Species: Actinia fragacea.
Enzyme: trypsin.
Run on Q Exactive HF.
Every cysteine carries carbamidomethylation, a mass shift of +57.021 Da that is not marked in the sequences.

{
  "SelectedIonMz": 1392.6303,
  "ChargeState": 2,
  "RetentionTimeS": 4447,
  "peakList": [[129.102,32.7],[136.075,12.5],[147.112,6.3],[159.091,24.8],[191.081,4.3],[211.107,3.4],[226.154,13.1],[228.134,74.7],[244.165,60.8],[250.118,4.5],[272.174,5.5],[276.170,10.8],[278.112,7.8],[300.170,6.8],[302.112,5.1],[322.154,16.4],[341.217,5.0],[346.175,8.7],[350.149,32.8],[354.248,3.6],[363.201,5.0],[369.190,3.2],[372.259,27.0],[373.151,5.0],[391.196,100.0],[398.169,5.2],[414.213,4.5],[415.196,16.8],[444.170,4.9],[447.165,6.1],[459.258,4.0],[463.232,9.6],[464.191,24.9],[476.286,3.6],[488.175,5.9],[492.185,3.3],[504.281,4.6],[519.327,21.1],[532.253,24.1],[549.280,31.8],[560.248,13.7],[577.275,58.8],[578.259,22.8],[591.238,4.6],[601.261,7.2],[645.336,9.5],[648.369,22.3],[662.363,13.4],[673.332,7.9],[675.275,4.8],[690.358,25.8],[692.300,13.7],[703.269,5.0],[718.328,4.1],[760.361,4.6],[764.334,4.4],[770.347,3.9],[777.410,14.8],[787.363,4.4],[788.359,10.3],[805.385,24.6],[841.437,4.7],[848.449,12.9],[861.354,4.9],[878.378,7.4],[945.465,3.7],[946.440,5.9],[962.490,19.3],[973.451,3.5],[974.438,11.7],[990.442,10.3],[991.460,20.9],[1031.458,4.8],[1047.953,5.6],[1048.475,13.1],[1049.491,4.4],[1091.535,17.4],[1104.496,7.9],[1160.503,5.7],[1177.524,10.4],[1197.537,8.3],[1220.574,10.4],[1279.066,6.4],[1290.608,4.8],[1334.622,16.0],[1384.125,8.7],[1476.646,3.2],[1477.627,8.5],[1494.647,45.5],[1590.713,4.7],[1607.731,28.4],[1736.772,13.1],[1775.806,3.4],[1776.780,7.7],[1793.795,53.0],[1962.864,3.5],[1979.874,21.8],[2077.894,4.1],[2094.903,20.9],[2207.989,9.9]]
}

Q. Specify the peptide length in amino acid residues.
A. Peptide length = 22 residues.

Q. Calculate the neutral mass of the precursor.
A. Mass (neutral) 2783.246 Da, computed as (m/z − 1.00728) × 2.

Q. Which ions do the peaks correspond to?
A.
mz,ion
147.112,y1
244.165,y2
372.259,y3
519.327,y4
648.369,y5
777.410,y6
848.449,y7
962.490,y8
1091.535,y9
1220.574,y10
1334.622,y11
1494.647,y12
1607.731,y13
1736.772,y14
1793.795,y15
1979.874,y16
990.442,y16^2+
2094.903,y17
1047.953,y17^2+
2207.989,y18
1104.496,y18^2+
1197.537,y19^2+
1279.066,y20^2+
228.134,b2
391.196,b3
577.275,b4
690.358,b5
805.385,b6
991.460,b7
1177.524,b9
1290.608,b10
129.102,y1-H2O
226.154,y2-H2O
354.248,y3-H2O
945.465,y8-NH3
1476.646,y12-H2O
1477.627,y12-NH3
1590.713,y13-NH3
1776.780,y15-NH3
211.107,b2-NH3
560.248,b4-NH3
673.332,b5-NH3
788.359,b6-NH3
973.451,b7-H2O
974.438,b7-NH3
1031.458,b8-NH3
1160.503,b9-NH3
363.201,a3
549.280,a4
662.363,a5
1384.125,p-NH3^2+
250.118,int. NY-CO
272.174,int. WL-CO
276.170,int. FK
278.112,int. NY
300.170,int. WL
302.112,int. DW
322.154,int. YW-CO
350.149,int. YW
373.151,int. WGE
415.196,int. WLD
444.170,int. EENA
463.232,int. YWL
464.191,int. NYW
488.175,int. DWGE
578.259,int. YWLD
136.075,imm. Y
159.091,imm. W

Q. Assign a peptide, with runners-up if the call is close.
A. LNYWLDWGEICNEENAEEFKPK, probability 0.99

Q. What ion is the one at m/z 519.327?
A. It is y4 at m/z 519.327: the last 4 residues (FKPK), charge 1+.

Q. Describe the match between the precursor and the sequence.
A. The calculated value is m/z 1392.6341, and the resulting error is -2.8 ppm.